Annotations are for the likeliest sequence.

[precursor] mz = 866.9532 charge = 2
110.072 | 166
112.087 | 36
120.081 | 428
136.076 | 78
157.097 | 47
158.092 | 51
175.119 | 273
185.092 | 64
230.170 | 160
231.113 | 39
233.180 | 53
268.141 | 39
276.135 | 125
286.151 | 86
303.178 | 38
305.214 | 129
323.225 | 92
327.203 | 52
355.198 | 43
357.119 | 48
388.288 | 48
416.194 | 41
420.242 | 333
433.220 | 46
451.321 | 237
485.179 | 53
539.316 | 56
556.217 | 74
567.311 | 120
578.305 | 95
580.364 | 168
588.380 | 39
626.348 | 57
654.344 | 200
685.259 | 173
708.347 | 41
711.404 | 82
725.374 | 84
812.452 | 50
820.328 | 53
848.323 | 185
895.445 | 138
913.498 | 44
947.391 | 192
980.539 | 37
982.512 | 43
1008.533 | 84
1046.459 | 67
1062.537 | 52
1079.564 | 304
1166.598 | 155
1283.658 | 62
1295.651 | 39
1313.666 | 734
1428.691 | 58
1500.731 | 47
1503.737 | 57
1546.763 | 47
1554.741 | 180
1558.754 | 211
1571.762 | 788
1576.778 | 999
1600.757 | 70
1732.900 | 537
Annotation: 175.119 -> y1 | 303.178 -> y2 | 578.305 -> y5 | 725.374 -> y6 | 982.512 -> y9 | 1079.564 -> y10 | 1166.598 -> y11 | 1313.666 -> y12 | 420.242 -> b1 | 567.311 -> b2 | 654.344 -> b3 | 895.445 -> b6 | 1008.533 -> b7 | 1283.658 -> b10 | 158.092 -> y1-NH3 | 286.151 -> y2-NH3 | 433.220 -> y3-NH3 | 708.347 -> y6-NH3 | 1062.537 -> y10-NH3 | 1295.651 -> y12-H2O | 539.316 -> a2 | 626.348 -> a3 | 980.539 -> a7 | 1732.900 -> parent | 276.135 -> internal FGA | 355.198 -> internal PSGI | 112.087 -> imm(R-NH3) | 120.081 -> imm(F) | 305.214 -> whole tag
Proposed sequence: [TMTpro]-DFSPSGIFGAFQR
How sure: 0.99
Close rivals: none close
Molecular formula: C74[13C]7H118N18[15N]2O22 | Calculated mass: 1731.8905 Da | Taxon: Homo sapiens | Neutral mass: 1731.892 Da | Order not fixed by the main ion series: S5-G6, G9-A10

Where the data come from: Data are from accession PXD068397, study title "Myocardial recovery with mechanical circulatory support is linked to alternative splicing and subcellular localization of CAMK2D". Species sampled: Homo sapiens. Digestion of the proteins employed trypsin. Data were collected on Q Exactive HF-X. Multiply charged fragments may be listed at their singly charged m/z, since the data were charge-deconvoluted.